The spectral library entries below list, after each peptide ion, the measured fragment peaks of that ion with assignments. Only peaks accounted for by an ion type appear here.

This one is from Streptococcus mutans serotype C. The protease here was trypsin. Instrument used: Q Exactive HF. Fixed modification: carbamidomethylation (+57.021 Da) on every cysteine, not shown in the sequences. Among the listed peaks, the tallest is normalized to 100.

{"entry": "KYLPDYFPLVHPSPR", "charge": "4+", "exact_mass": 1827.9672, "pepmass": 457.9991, "peakList": {"136.076": [66, "immonium Y"], "175.120": [11, "y1"], "183.149": [32, "internal LP-CO"], "211.144": [43, "internal LP"], "213.086": [19, "internal PD"], "387.237": [12, "b3-H2O"], "405.251": [11, "b3"], "451.765": [36, "y8++"], "456.255": [100, "y4"], "593.315": [57, "y5"], "617.326": [14, "b5"], "692.388": [18, "y6"], "780.387": [36, "b6"]}}
Estimated confidence: 99%

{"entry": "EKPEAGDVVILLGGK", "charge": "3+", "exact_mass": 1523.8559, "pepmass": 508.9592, "peakList": {"129.102": [41, "y1-H2O"], "130.086": [8, "y1-NH3"], "147.113": [15, "y1"], "169.097": [14, "b3-H2O++"], "185.165": [16, "internal VI-CO"], "186.124": [4, "y2-H2O"], "199.180": [23, "internal IL-CO"], "204.134": [17, "y2"], "213.160": [12, "internal VI"], "227.102": [17, "internal PE"], "227.176": [16, "internal IL"], "240.133": [14, "b2-H2O"], "258.144": [8, "b2"], "261.155": [80, "y3"], "298.138": [11, "b6-NH3++"], "326.242": [4, "internal VIL"], "355.161": [7, "b7-H2O++"], "374.240": [72, "y4"], "466.224": [7, "b4-H2O"], "470.188": [48, "internal PEAGD"], "487.323": [76, "y5"], "569.256": [14, "internal PEAGDV"], "594.281": [7, "b6-H2O"], "600.407": [100, "y6"], "699.474": [37, "y7"], "709.313": [25, "b7-H2O"], "727.324": [43, "b7"], "808.383": [23, "b8-H2O"], "826.392": [33, "b8"], "907.450": [9, "b9-H2O"], "925.452": [13, "b9"], "1038.549": [4, "b10"]}}
Estimated confidence: 99%

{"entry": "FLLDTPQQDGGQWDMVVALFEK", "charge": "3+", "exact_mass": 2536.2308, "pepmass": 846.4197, "peakList": {"226.119": [57, "internal PQ"], "229.118": [11, "internal LD"], "233.164": [71, "a2"], "258.142": [13, "y2-H2O"], "261.160": [72, "b2"], "276.154": [13, "y2"], "346.140": [12, "internal DMV"], "354.178": [13, "internal PQQ"], "374.247": [14, "b3"], "423.223": [55, "y3"], "469.203": [43, "internal PQQD"], "489.274": [12, "b4"], "536.307": [52, "y4"], "590.317": [45, "b5"], "607.343": [52, "y5"], "706.413": [100, "y6"], "805.478": [53, "y7"], "936.516": [50, "y8"], "1051.555": [74, "y9"], "1237.624": [41, "y10"]}}
Estimated confidence: 99%